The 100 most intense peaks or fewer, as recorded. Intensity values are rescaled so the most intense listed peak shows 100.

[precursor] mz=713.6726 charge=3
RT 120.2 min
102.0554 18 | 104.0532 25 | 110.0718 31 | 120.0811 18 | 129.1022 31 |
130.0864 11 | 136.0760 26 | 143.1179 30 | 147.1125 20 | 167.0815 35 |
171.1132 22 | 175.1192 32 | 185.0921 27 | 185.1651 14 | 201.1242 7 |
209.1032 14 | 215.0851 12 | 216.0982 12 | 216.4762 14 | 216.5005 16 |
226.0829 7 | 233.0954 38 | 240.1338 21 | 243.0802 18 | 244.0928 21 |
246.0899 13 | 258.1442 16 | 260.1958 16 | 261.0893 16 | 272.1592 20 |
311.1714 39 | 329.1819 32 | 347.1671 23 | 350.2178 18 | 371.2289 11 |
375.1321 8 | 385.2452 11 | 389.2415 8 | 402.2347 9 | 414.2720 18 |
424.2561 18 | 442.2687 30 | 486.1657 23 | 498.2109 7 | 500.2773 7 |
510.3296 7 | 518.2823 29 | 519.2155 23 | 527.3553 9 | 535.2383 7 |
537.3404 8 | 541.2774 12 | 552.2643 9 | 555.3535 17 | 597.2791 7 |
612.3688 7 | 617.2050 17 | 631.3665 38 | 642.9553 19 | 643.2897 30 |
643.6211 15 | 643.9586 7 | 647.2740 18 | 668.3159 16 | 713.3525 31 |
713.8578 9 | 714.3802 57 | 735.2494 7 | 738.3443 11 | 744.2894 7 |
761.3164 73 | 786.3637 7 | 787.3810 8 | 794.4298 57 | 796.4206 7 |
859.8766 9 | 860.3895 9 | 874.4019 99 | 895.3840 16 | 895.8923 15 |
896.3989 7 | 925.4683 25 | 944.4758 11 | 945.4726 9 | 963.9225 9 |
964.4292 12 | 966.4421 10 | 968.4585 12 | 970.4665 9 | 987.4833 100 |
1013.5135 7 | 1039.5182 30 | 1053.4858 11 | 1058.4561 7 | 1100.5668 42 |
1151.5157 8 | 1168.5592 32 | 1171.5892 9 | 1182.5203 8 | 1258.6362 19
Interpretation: IVHAFDMEDLGDKAVYC[Carbamidomethyl]R (fairly high, 90%)
Modified residues: carbamidomethylation on C17 | Theoretical neutral mass: 2137.9925 Da | From protein: CDGSH iron-sulfur domain-containing protein 1 (CISD1, Q9NZ45) | Measured neutral mass: 2137.996 Da
Ions assigned: 175.1192 y(1)+, 110.0718 immonium H, 643.2897 y(16)+++ isotope, 136.0760 immonium Y, 104.0532 immonium M, 642.9553 y(16)+++, 102.0554 immonium E, 350.2178 b(3)+, 120.0811 immonium F, 668.3159 y(5)+, 643.6211 y(16)+++ 2nd isotope, 185.1651 a(2)+, 541.2774 y(9)++, 968.4585 y(8)+, 964.4292 y(16)++ isotope, 859.8766 y(14)++, 963.9225 y(16)++, 498.2109 y(3)+, 597.2791 y(4)+, 643.9586 y(16)+++ 3rd isotope, 1058.4561 b(9)+
Likely co-fragmented peptide: MNESDIWFEEK (2+), giving 147.1125 y(1)+, 246.0899 b(2)+, 375.1321 b(3)+, 552.2643 y(4)+, 738.3443 y(5)+, 1053.4858 y(8)+, 1182.5203 y(9)+

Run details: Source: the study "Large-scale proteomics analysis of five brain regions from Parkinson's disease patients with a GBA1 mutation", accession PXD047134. The biological material was derived from Homo sapiens. For digestion, trypsin was used. Which instrument and fragmentation? Q Exactive HF and HCD.